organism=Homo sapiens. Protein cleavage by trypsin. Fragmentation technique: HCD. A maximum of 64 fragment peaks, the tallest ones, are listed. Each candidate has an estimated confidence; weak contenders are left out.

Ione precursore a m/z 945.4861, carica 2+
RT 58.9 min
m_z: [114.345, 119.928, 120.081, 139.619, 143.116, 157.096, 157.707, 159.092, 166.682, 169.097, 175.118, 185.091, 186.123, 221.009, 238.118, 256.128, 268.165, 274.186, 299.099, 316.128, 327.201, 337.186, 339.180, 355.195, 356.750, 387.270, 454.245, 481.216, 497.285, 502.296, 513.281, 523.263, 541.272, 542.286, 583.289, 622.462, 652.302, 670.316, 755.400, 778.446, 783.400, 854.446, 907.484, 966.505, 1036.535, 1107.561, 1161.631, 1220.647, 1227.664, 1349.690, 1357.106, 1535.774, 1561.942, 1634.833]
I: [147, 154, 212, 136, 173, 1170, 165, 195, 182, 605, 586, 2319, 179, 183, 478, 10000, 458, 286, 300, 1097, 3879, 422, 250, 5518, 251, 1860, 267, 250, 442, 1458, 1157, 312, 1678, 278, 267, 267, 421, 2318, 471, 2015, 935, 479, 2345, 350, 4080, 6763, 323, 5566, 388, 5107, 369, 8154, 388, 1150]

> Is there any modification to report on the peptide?
Negative.

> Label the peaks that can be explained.
- y1, 175.12
- y2, 274.19
- y3, 387.27
- y4, 502.30
- y6, 778.45
- y7, 907.48
- y8, 1036.54
- y9, 1107.56
- y10, 1220.65
- y11, 1349.69
- y12, 1535.77
- y13, 1634.83
- b2, 185.09
- b3, 256.13
- b4, 355.20
- b5, 541.27
- b6, 670.32
- b7, 783.40
- b3-H2O, 238.12
- b4-H2O, 337.19
- b5-H2O, 523.26
- b6-H2O, 652.30
- a2, 157.10
- a4, 327.20
- a5, 513.28
- a7, 755.40
- int PA, 169.10
- int PAV, 268.17
- int WE, 316.13
- int PAVW, 454.25
- imm. W, 159.09

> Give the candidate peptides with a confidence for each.
SPAVWELAEEYLDIVR, 0.99

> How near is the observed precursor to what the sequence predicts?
+0.3 ppm, based on a calculated m/z of 945.4858.

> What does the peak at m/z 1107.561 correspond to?
That's y9 at m/z 1107.561, in other words the last 9 residues (AEEYLDIVR), charge 1+.

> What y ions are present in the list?
y1, y2, y3, y4, y6, y7, y8, y9, y10, y11, y12 and y13.